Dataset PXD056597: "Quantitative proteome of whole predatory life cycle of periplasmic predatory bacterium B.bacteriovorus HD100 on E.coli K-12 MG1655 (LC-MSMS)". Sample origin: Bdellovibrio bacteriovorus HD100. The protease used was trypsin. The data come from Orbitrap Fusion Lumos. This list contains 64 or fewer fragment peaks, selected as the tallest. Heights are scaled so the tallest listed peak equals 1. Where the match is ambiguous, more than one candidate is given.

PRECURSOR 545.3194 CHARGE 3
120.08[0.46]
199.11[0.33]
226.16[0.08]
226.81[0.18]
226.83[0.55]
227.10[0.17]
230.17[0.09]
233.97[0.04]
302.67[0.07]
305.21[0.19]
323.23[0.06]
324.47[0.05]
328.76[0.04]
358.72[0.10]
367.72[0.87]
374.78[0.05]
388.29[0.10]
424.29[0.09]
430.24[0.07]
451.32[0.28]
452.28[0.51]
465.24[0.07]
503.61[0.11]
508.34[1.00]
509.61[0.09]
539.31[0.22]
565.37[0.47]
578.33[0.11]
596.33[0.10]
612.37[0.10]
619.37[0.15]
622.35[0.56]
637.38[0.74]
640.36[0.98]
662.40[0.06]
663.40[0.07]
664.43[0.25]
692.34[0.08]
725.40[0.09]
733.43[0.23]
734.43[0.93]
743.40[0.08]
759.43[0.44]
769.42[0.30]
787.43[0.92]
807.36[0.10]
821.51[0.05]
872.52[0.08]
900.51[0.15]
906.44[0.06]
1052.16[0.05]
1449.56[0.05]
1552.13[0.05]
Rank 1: (tmtpro)-FSTFIPEGK(tmtpro) (very strong)
Formula: C65[13C]14H122N12[15N]4O20
Mass error: -0.5 ppm
Explained intensity: 73%
Bond coverage: 8 of 8
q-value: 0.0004
Species: Bdellovibrio bacteriovorus
Neutral mass: 1632.936 Da
Order not shown by the fragments: none
Fragment matches: F immonium 120.08, int PE-CO 199.11, y1++ 226.16, int PE 227.10, tag ion 305.21, y4-H2O++ 358.72, y4++ 367.72, a1 424.29, y1 451.32, b1 452.28, y2 508.34, b2 539.31, a3 612.37, y3-H2O 619.37, b3-H2O 622.35, y3 637.38, b3 640.36, y4 734.43, a4 759.43, b4-H2O 769.42, b4 787.43, a5 872.52, b5 900.51